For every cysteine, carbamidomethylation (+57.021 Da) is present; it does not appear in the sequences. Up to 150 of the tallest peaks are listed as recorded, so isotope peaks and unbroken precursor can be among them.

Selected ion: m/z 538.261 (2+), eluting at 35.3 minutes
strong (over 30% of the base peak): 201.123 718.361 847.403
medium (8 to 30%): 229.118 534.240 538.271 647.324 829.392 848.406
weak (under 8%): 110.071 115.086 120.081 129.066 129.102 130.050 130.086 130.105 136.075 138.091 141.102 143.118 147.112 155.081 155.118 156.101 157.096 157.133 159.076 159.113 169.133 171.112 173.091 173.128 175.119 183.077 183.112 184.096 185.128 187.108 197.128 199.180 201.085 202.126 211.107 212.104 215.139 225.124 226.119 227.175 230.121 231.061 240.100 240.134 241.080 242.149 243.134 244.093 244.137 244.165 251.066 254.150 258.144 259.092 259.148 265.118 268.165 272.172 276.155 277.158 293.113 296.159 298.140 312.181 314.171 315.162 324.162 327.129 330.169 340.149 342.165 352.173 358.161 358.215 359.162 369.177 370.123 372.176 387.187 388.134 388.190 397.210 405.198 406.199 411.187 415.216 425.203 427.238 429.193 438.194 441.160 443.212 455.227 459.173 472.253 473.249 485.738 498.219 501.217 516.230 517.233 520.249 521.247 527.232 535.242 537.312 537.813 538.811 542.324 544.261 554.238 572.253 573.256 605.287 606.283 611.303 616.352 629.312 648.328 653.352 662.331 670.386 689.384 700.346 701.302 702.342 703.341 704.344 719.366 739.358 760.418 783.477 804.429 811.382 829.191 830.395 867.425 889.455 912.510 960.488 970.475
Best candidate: DLEALEEEK
Reliability: 99%
Modifications: none; Elemental formula: C45H74N10O20; Calculated monoisotopic mass: 1074.5081 Da; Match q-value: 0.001; Source protein: Brevican core protein (Bcan, Q61361); Location: 456-464; Neutral mass: 1074.507 Da; Order not fixed by the main ion series: none
Fragment matches: y1-H2O+ 129.102, y1-NH3+ 130.086, y1-H2O+ 13C 130.105, y1+ 147.112, int. AL-CO 157.133, int. EA-CO 173.091, int. EA-H2O 183.077, int. AL 185.128, int. EA 201.085, a2+ 201.123, a2+ 13C 202.126, b2-H2O+ 211.107, int. LE-CO 215.139, int. LE-H2O 225.124, b2+ 229.118, b2+ 13C 230.121, int. EE-H2O 241.080, int. LE 243.134, int. LE 13C 244.137, y2-H2O+ 258.144, int. EE 259.092, y2-H2O+ 13C 259.148, y2+ 276.155, y2+ 13C 277.158, int. LEA-H2O 296.159, int. LEA 314.171, y5-H2O++ 315.162, y5++ 324.162, a3+ 330.169, b3-H2O+ 340.149, b3+ 358.161, b3+ 13C 359.162, int. EEE-H2O 370.123, int. LEE 372.176, y3-H2O+ 387.187, int. EEE 388.134, y3-H2O+ 13C 388.190, y3+ 405.198, y3+ 13C 406.199, b4-H2O+ 411.187, b4+ 429.193, int. EALE 443.212, int. LEEE 501.217, y4-H2O+ 516.230, y4-H2O+ 13C 517.233, y4+ 534.240, y4+ 13C 535.242, y5-H2O+ 629.312, y5+ 647.324, y5+ 13C 648.328, y6-H2O+ 700.346, y6+ 718.361, y6+ 13C 719.366, y7-H2O+ 829.392, y7-H2O+ 13C 830.395, y7+ 847.403, y7+ 13C 848.406, y8+ 960.488

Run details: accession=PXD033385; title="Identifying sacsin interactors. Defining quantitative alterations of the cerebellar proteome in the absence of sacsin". Species in the dataset: Homo sapiens and Mus musculus. Sample conditions: strain: C57BL/6; material: cerebellum; genotype: wild type; extract: whole tissue lysate (8 M urea); method: Orbitrap Exploris 480. Proteins were subjected to digestion with trypsin. Peptides were fragmented with HCD.